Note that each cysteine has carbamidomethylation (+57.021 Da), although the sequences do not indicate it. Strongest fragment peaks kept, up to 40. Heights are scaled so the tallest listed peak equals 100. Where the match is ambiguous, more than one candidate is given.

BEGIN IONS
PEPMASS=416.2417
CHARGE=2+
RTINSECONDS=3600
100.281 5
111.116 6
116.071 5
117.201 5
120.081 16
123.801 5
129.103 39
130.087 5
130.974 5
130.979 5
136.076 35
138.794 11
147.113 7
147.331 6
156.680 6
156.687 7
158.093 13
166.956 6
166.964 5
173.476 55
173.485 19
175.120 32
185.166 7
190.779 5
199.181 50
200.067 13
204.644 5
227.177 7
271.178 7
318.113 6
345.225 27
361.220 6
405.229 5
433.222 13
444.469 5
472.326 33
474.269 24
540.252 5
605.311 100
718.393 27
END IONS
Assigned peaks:
| m/z | ion |
|---|---|
| 605.311 | y5 |
| 199.181 | a2 |
| 175.120 | y1 |
| 345.225 | y3 |
| 718.393 | y6 |
| 474.269 | y4 |
| 158.093 | y1-NH3 |
| 271.178 | y2-NH3 |
| 227.177 | b2 |
| 318.113 | internal-MEG |
Rank 1: LLMEGLR [98%]
Calculated monoisotopic mass: 830.4684 Da | Intensity explained: 45% | Bond coverage: 5 of 6 | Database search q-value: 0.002 | Protein's organism: Nitratidesulfovibrio vulgaris | Neutral mass: 830.469 Da | Residues whose order the peaks leave open: G5-L6

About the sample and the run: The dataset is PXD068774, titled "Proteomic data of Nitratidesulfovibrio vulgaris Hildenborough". The origin of the sample is Nitratidesulfovibrio vulgaris str. Hildenborough. Sample conditions: strain: Hildenborough DSM 644; material: whole cell pellet; treatment: no sulfamethoxazole; dose: 0 µM; medium: hydrogen, acetate, sulfate; time: day 31, late stationary phase; extract: tryptic digest of crude extract. Enzymatic digestion was performed using trypsin. Fragmentation by HCD; spectra measured on Orbitrap Fusion.